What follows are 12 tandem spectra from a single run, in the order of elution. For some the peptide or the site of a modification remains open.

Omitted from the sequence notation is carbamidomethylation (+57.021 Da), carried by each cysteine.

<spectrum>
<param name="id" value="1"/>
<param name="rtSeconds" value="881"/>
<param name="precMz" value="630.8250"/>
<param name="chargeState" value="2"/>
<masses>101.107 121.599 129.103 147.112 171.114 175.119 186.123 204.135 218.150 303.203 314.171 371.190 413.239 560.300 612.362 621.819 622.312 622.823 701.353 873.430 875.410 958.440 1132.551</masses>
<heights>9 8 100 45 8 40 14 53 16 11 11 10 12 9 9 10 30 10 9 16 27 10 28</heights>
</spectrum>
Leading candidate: KGSLDAEEQVGK
Confidence: firm, 99%
Other candidates: none
Monoisotopic mass: 1259.6357 Da; Cleavages seen: 7 of 11; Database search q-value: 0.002; Order not fixed by the main ion series: S3-L4, D5-E7, E8-Q9
Explained peaks: 101.107 -> a1 | 129.103 -> y1-H2O | 147.112 -> y1 | 186.123 -> b2 | 204.135 -> y2 | 303.203 -> y3 | 560.300 -> y5 | 621.819 -> precursor-H2O²⁺ | 622.312 -> precursor-NH3²⁺ | 701.353 -> b7 | 875.410 -> y8 | 958.440 -> b9 | 1132.551 -> y11

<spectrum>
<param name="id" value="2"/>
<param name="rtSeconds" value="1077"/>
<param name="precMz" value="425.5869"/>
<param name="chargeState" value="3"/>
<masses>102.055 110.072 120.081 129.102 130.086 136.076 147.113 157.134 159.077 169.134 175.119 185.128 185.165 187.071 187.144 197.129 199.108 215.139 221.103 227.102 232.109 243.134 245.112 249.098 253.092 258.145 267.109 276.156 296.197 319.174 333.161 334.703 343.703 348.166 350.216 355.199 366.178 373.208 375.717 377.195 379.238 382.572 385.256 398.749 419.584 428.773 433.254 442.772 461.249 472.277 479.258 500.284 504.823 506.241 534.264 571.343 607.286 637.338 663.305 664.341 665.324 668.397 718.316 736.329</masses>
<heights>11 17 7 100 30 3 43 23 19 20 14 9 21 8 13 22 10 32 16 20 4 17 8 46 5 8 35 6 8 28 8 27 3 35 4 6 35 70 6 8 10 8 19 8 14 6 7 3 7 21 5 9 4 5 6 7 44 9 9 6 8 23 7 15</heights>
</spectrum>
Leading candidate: EHVIKPVVPEK
Confidence: firm, 99%
Other candidates: none
Monoisotopic mass: 1273.7394 Da; Cleavages seen: 10 of 10; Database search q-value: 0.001; Order not fixed by the main ion series: none
Explained peaks: 102.055 -> a1 | 110.072 -> immonium H | 129.102 -> y1-H2O | 130.086 -> y1-NH3 | 147.113 -> y1 | 169.134 -> PV-CO internal | 197.129 -> PV internal | 199.108 -> PE-CO internal | 227.102 -> PE internal | 249.098 -> b2-H2O | 258.145 -> y2-H2O | 267.109 -> b2 | 276.156 -> y2 | 296.197 -> PVV internal | 334.703 -> y6²⁺ | 343.703 -> b6-H2O²⁺ | 348.166 -> b3-H2O | 350.216 -> HVI internal | 355.199 -> y3-H2O | 366.178 -> b3 | 373.208 -> y3 | 382.572 -> y10³⁺ | 398.749 -> y7²⁺ | 419.584 -> precursor-H2O³⁺ | 442.772 -> b8-H2O²⁺ | 461.249 -> b4-H2O | 472.277 -> y4 | 479.258 -> b4 | 504.823 -> y9²⁺ | 571.343 -> y5 | 668.397 -> y6

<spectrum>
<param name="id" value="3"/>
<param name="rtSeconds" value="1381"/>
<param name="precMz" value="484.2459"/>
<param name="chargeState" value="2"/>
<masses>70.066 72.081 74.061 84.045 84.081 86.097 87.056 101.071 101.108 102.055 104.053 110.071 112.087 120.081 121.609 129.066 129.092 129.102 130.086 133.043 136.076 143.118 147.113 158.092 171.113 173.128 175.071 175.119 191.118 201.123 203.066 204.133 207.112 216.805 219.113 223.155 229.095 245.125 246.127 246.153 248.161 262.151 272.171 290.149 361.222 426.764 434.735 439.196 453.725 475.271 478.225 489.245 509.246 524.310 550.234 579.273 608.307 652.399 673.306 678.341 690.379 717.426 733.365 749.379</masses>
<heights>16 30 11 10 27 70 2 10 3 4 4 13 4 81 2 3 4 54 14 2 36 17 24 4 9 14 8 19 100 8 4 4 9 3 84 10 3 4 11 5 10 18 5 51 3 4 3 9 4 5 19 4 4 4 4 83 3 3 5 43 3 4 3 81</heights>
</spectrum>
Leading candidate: AFAVTSESR
Confidence: firm, 99%
Other candidates: none
Monoisotopic mass: 966.4771 Da; Cleavages seen: 6 of 8; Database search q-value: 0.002; Order not fixed by the main ion series: A1-F2, S6-E7
Explained peaks: 72.081 -> immonium V | 74.061 -> immonium T | 84.045 -> immonium E-H2O | 102.055 -> immonium E | 112.087 -> immonium R-NH3 | 120.081 -> immonium F | 143.118 -> AV-CO internal | 158.092 -> y1-NH3 | 171.113 -> AV internal | 173.128 -> VT-CO internal | 175.119 -> y1 | 191.118 -> a2 | 201.123 -> VT internal | 219.113 -> b2 | 245.125 -> y2-NH3 | 262.151 -> y2 | 290.149 -> b3 | 478.225 -> y4 | 579.273 -> y5 | 678.341 -> y6 | 749.379 -> y7

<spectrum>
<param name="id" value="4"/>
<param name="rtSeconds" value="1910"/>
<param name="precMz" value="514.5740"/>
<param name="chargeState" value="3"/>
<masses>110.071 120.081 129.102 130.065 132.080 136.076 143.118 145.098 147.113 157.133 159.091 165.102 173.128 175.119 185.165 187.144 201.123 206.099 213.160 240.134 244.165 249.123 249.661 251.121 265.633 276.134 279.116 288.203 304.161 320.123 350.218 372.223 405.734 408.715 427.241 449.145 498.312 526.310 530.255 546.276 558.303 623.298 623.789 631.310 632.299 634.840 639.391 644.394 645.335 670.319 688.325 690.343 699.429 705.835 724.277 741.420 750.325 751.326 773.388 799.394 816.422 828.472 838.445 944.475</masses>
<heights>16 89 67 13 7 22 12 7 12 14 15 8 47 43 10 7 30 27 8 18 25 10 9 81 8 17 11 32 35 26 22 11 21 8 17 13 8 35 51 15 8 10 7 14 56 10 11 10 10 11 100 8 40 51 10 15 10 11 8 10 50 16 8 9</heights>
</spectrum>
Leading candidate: MFGDFQKDTPAER
Confidence: firm, 99%
Other candidates: none
Monoisotopic mass: 1540.6980 Da; Cleavages seen: 8 of 12; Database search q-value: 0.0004; Order not fixed by the main ion series: G3-D4, D8-A11
Explained peaks: 120.081 -> immonium F | 175.119 -> y1 | 251.121 -> a2 | 276.134 -> FQ internal | 279.116 -> b2 | 304.161 -> y2 | 320.123 -> FGD internal | 408.715 -> y7²⁺ | 546.276 -> y9²⁺ | 623.298 -> y11-H2O²⁺ | 623.789 -> y11-NH3²⁺ | 632.299 -> y11²⁺ | 670.319 -> y6-H2O | 688.325 -> y6 | 705.835 -> y12²⁺ | 799.394 -> y7-NH3 | 816.422 -> y7 | 944.475 -> y8

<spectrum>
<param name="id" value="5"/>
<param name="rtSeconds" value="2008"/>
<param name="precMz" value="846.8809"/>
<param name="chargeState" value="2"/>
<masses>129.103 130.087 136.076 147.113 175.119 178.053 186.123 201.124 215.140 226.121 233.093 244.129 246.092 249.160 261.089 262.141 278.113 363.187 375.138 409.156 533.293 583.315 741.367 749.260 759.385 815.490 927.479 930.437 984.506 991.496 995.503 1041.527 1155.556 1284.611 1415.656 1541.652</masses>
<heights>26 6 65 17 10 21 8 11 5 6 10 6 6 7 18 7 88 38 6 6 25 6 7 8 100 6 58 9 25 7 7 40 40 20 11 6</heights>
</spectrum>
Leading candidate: YNMENGGPAPEGITDK
Confidence: firm, 99%
Other candidates: none
Monoisotopic mass: 1691.7461 Da; Cleavages seen: 11 of 15; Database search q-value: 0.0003; Order not fixed by the main ion series: Y1-N2, P8-A9, P10-E11, G12-I13
Explained peaks: 129.103 -> y1-H2O | 130.087 -> y1-NH3 | 136.076 -> immonium Y | 147.113 -> y1 | 215.140 -> IT internal | 226.121 -> GPA internal | 244.129 -> y2-H2O | 246.092 -> NM internal | 261.089 -> b2-NH3 | 262.141 -> y2 | 278.113 -> b2 | 363.187 -> y3 | 409.156 -> b3 | 533.293 -> y5 | 741.367 -> y7-H2O | 749.260 -> b7-NH3 | 759.385 -> y7 | 927.479 -> y9 | 984.506 -> y10 | 1041.527 -> y11 | 1155.556 -> y12 | 1284.611 -> y13 | 1415.656 -> y14

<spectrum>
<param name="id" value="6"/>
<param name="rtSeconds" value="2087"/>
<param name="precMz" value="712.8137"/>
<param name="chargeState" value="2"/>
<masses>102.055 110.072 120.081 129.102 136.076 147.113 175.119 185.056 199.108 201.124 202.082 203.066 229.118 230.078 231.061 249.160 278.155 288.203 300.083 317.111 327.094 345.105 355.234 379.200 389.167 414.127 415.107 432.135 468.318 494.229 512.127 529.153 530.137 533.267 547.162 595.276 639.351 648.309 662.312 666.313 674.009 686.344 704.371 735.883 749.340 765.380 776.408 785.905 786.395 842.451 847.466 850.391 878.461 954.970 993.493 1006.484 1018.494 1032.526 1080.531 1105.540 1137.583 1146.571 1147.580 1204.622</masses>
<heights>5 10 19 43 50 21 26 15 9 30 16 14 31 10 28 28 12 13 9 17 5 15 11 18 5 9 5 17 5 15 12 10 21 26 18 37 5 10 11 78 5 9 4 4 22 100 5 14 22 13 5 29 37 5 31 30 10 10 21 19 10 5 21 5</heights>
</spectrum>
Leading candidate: DDNSDIVATDTMK
Confidence: firm, 99%
Other candidates: none
Monoisotopic mass: 1423.6137 Da; Cleavages seen: 11 of 12; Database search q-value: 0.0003; Order not fixed by the main ion series: none
Explained peaks: 129.102 -> y1-H2O | 147.113 -> y1 | 201.124 -> DI-CO internal | 202.082 -> NS internal | 203.066 -> a2 | 229.118 -> DI internal | 230.078 -> DN internal | 231.061 -> b2 | 278.155 -> y2 | 317.111 -> a3 | 327.094 -> b3-H2O | 345.105 -> b3 | 379.200 -> y3 | 389.167 -> ATDT internal | 414.127 -> b4-H2O | 415.107 -> b4-NH3 | 432.135 -> b4 | 494.229 -> y4 | 529.153 -> b5-H2O | 530.137 -> b5-NH3 | 547.162 -> b5 | 595.276 -> y5 | 648.309 -> y6-H2O | 666.313 -> y6 | 765.380 -> y7 | 878.461 -> y8 | 993.493 -> y9 | 1080.531 -> y10

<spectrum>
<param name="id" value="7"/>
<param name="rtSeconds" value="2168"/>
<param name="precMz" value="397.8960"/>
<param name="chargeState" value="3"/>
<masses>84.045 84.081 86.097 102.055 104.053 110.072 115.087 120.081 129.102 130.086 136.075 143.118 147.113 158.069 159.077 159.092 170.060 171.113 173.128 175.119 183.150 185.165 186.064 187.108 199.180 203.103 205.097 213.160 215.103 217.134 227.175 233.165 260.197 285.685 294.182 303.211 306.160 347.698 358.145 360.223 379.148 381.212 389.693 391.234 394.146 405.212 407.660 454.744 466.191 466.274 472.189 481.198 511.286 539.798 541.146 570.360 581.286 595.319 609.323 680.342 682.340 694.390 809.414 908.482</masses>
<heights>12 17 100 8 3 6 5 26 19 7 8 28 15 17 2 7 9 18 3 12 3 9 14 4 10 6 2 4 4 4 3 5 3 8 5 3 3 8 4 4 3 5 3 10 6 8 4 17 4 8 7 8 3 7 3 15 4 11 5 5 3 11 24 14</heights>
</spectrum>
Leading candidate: LGIVDVEYKR
Confidence: firm, 99%
Other candidates: none
Monoisotopic mass: 1190.6659 Da; Cleavages seen: 9 of 9; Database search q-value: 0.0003; Order not fixed by the main ion series: none
Explained peaks: 84.045 -> immonium E-H2O | 84.081 -> immonium K-NH3 | 86.097 -> immonium L/I | 102.055 -> immonium E | 136.075 -> immonium Y | 143.118 -> a2 | 171.113 -> b2 | 175.119 -> y1 | 185.165 -> IV-CO internal | 187.108 -> VD-CO internal | 213.160 -> IV internal | 215.103 -> VD internal | 303.211 -> y2 | 347.698 -> y5²⁺ | 405.212 -> y6²⁺ | 454.744 -> y7²⁺ | 466.274 -> y3 | 511.286 -> y8²⁺ | 539.798 -> y9²⁺ | 595.319 -> y4 | 694.390 -> y5 | 809.414 -> y6 | 908.482 -> y7

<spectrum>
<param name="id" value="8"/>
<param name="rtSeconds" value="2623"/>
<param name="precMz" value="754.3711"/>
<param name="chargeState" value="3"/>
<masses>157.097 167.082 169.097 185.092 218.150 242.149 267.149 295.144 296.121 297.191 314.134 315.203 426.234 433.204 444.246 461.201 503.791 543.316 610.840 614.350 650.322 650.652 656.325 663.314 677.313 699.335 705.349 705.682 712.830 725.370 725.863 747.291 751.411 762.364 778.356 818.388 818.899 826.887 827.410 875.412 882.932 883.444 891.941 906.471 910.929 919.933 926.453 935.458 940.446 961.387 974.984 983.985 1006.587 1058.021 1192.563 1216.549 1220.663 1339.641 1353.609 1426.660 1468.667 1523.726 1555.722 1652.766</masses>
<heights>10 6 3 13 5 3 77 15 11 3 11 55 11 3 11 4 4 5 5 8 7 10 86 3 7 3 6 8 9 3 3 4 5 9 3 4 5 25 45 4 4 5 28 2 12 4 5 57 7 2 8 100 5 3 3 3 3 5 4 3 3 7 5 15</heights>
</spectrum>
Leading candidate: FFPSEFGNDVDRVHAVEPAK
Confidence: firm, 99%
Other candidates: none
Monoisotopic mass: 2260.0913 Da; Cleavages seen: 13 of 19; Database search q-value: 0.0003; Order not fixed by the main ion series: E5-G7, N8-D9, V10-D11, R12-V13, A19-K20
Explained peaks: 157.097 -> PS-CO internal | 167.082 -> PS-H2O internal | 169.097 -> PA internal | 185.092 -> PS internal | 218.150 -> y2 | 267.149 -> a2 | 295.144 -> b2 | 297.191 -> y3-H2O | 314.134 -> PSE internal | 315.203 -> y3 | 426.234 -> y4-H2O | 444.246 -> y4 | 461.201 -> FPSE internal | 503.791 -> y9²⁺ | 543.316 -> y5 | 610.840 -> y11²⁺ | 614.350 -> y6 | 656.325 -> y18³⁺ | 705.349 -> y19³⁺ | 705.682 -> y19³⁺+i | 725.370 -> y13²⁺ | 751.411 -> y7 | 818.899 -> y15-NH3²⁺ | 882.932 -> y16-H2O²⁺ | 891.941 -> y16²⁺ | 926.453 -> y17-H2O²⁺ | 935.458 -> y17²⁺ | 974.984 -> y18-H2O²⁺ | 983.985 -> y18²⁺ | 1006.587 -> y9 | 1220.663 -> y11

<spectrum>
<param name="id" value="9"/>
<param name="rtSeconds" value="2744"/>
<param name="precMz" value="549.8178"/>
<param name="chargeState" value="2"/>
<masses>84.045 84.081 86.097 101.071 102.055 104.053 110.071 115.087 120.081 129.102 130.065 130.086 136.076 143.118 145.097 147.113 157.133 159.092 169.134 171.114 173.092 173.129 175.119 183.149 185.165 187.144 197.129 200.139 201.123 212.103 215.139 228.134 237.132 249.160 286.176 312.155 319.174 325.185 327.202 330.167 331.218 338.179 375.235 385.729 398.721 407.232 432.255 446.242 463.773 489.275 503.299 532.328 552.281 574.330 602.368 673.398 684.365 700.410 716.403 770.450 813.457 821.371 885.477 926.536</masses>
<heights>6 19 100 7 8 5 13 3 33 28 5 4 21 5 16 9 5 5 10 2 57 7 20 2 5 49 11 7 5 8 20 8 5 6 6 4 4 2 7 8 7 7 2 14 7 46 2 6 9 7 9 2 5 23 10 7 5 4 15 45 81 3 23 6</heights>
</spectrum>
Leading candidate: TALPNLNSIR
Confidence: tentative, 50%
Other candidates: TALPNINSIR, tentative, 50%
Explained peaks, assuming the first: 86.097 -> immonium L/I | 145.097 -> a2 | 173.092 -> b2 | 173.129 -> SI-CO internal | 175.119 -> y1 | 200.139 -> NL-CO internal | 201.123 -> SI internal | 212.103 -> PN internal | 228.134 -> NL internal | 286.176 -> b3 | 325.185 -> LPN internal | 375.235 -> y3 | 398.721 -> y7-NH3²⁺ | 407.232 -> y7²⁺ | 463.773 -> y8²⁺ | 489.275 -> y4 | 602.368 -> y5 | 716.403 -> y6 | 813.457 -> y7 | 926.536 -> y8

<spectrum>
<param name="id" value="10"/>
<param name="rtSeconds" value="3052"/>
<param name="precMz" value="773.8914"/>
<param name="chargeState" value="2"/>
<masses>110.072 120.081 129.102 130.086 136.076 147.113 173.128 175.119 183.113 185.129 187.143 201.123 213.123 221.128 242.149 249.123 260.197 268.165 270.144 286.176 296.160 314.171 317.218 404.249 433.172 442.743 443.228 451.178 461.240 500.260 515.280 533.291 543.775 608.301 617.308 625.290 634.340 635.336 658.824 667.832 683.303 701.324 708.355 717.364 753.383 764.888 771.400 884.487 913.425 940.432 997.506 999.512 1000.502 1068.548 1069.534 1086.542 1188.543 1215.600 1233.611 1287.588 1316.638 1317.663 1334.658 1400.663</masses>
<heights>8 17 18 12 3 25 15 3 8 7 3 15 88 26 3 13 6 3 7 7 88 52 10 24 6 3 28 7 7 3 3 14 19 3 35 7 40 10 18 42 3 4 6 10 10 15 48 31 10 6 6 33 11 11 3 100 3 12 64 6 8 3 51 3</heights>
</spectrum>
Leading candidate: [Acetyl]-AVTFSDLHTESGLK
Confidence: firm, 99%
Other candidates: none
Monoisotopic mass: 1545.7675 Da; Cleavages seen: 13 of 13; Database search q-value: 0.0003; Order not fixed by the main ion series: none
Explained peaks: 110.072 -> immonium H | 120.081 -> immonium F | 129.102 -> y1-H2O | 130.086 -> y1-NH3 | 147.113 -> y1 | 173.128 -> VT-CO internal | 183.113 -> VT-H2O internal | 185.129 -> a2 | 201.123 -> VT internal | 213.123 -> b2 | 221.128 -> TF-CO internal | 249.123 -> TF internal | 260.197 -> y2 | 286.176 -> a3 | 296.160 -> b3-H2O | 314.171 -> b3 | 317.218 -> y3 | 404.249 -> y4 | 442.743 -> y8²⁺ | 443.228 -> b4-H2O | 461.240 -> b4 | 500.260 -> y9²⁺ | 515.280 -> y5-H2O | 533.291 -> y5 | 543.775 -> y10²⁺ | 608.301 -> y11-H2O²⁺ | 617.308 -> y11²⁺ | 634.340 -> y6 | 658.824 -> y12-H2O²⁺ | 667.832 -> y12²⁺ | 708.355 -> y13-H2O²⁺ | 717.364 -> y13²⁺ | 753.383 -> y7-H2O | 764.888 -> precursor-H2O²⁺ | 771.400 -> y7 | 884.487 -> y8 | 999.512 -> y9 | 1086.542 -> y10 | 1215.600 -> y11-H2O | 1233.611 -> y11 | 1287.588 -> b12 | 1316.638 -> y12-H2O | 1334.658 -> y12 | 1400.663 -> b13

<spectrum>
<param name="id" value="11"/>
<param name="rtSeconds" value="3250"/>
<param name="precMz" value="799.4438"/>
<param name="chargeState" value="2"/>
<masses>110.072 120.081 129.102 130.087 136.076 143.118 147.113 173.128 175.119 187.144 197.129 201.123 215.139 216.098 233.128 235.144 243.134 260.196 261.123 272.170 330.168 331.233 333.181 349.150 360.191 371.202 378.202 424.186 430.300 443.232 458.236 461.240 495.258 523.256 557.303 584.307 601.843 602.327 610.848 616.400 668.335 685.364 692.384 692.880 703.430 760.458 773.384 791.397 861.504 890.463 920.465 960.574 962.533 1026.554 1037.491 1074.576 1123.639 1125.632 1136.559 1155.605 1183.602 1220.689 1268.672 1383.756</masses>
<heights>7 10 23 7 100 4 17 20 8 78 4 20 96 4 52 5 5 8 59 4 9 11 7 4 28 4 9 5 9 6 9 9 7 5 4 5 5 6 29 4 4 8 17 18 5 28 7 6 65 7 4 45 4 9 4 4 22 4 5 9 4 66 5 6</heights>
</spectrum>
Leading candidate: TLYPYVTGSSVVAIK
Confidence: firm, 99%
Other candidates: none
Monoisotopic mass: 1596.8763 Da; Cleavages seen: 12 of 14; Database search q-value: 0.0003; Order not fixed by the main ion series: T1-L2, S10-V11
Explained peaks: 129.102 -> y1-H2O | 130.087 -> y1-NH3 | 136.076 -> immonium Y | 147.113 -> y1 | 173.128 -> VT-CO internal | 187.144 -> a2 | 197.129 -> b2-H2O | 201.123 -> VT internal | 215.139 -> b2 | 233.128 -> YP-CO internal | 260.196 -> y2 | 261.123 -> YP internal | 331.233 -> y3 | 360.191 -> b3-H2O | 378.202 -> b3 | 424.186 -> YPY internal | 430.300 -> y4 | 461.240 -> PYVT internal | 523.256 -> YPYV internal | 601.843 -> y12-H2O²⁺ | 602.327 -> y12-NH3²⁺ | 610.848 -> y12²⁺ | 616.400 -> y6 | 692.384 -> y13²⁺ | 692.880 -> y13²⁺+i | 703.430 -> y7 | 760.458 -> y8 | 861.504 -> y9 | 960.574 -> y10 | 1123.639 -> y11 | 1220.689 -> y12 | 1383.756 -> y13

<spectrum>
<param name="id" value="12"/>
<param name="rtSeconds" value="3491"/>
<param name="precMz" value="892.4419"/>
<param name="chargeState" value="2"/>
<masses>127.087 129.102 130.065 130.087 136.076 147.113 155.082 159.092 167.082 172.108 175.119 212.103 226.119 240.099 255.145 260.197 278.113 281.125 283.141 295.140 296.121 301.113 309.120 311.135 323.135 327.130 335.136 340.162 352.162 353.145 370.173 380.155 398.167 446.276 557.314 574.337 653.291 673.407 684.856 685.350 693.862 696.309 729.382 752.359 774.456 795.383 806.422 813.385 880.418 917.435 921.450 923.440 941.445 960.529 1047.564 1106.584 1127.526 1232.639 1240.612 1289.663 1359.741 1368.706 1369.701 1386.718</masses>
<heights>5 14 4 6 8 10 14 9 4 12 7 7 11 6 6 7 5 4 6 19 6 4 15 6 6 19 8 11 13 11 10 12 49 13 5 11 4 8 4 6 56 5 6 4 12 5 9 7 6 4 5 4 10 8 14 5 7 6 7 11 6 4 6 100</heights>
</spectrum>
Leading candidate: DGPGAPGGQSWTVQWLK
Confidence: firm, 99%
Other candidates: none
Monoisotopic mass: 1782.8689 Da; Cleavages seen: 13 of 16; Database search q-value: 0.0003; Order not fixed by the main ion series: D1-G2, P3-G4, G8-Q9
Explained peaks: 127.087 -> GP-CO internal | 129.102 -> y1-H2O | 130.087 -> y1-NH3 | 147.113 -> y1 | 155.082 -> GP internal | 159.092 -> immonium W | 212.103 -> GPG internal | 226.119 -> PGA internal | 260.197 -> y2 | 283.141 -> GPGA internal | 309.120 -> b4-H2O | 327.130 -> b4 | 340.162 -> PGGQ internal | 370.173 -> a5 | 380.155 -> b5-H2O | 398.167 -> b5 | 446.276 -> y3 | 557.314 -> y4-NH3 | 574.337 -> y4 | 673.407 -> y5 | 684.856 -> y12-H2O²⁺ | 685.350 -> y12-NH3²⁺ | 693.862 -> y12²⁺ | 729.382 -> y13²⁺ | 774.456 -> y6 | 806.422 -> y15²⁺ | 960.529 -> y7 | 1047.564 -> y8 | 1232.639 -> y10 | 1289.663 -> y11 | 1368.706 -> y12-H2O | 1369.701 -> y12-NH3 | 1386.718 -> y12

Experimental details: The enzyme used for digestion was trypsin. Analysis was carried out on Q Exactive HF.